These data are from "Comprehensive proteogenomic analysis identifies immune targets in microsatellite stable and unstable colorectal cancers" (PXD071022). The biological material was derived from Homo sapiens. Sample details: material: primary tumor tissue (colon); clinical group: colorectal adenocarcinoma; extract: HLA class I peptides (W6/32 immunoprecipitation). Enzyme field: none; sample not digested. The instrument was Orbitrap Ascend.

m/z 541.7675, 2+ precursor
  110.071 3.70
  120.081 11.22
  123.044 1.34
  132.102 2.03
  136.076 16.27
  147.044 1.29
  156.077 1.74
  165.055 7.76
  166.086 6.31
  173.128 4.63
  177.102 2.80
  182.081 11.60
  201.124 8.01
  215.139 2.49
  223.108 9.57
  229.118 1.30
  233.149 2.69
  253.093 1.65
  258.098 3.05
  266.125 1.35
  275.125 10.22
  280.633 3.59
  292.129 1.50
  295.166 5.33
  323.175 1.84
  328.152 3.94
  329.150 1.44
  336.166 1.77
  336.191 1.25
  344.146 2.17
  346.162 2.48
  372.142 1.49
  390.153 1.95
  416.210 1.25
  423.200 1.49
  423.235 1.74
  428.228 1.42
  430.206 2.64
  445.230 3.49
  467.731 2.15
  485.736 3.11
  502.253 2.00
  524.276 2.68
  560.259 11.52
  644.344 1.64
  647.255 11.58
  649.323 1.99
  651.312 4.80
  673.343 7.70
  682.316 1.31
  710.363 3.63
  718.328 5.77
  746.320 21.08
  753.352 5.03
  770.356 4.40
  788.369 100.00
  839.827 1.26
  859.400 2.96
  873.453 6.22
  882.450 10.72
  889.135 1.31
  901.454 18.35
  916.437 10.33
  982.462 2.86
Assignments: y1 +Y = 182.081; y2 +L = 295.166; b2 +HH = 275.125; b3 +A = 346.162; b4 +V = 445.230; b5 +D = 560.259; b5²⁺ = 280.633; b6 +I = 673.343; b7 +D = 788.369; b8 +L = 901.454; b3-H2O = 328.152; b7-H2O = 770.356; a8 = 873.453; int DI-CO = 201.124; int DI = 229.118; int DID = 344.146; int HAVD = 423.200; Imm-H = 110.071; Imm-Y = 136.076
Likeliest peptide: HHAVDIDLY, 0.99
Modifications: none
Matched intensity: 56%
Bonds covered: 7 of 8
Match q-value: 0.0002
Protein: Lysine-specific demethylase 7A (KDM7A, Q6ZMT4)
Residues: 72-80
Neutral mass: 1081.520 Da
Residues the ladder does not order: none
Apparently also in the isolation window: DHHQEVIGF (2+, m/z 541.26): y1 = 166.086; y2 = 223.108; b2 = 253.093; y3 = 336.191; b3 = 390.153; b5 = 647.255; b6 = 746.320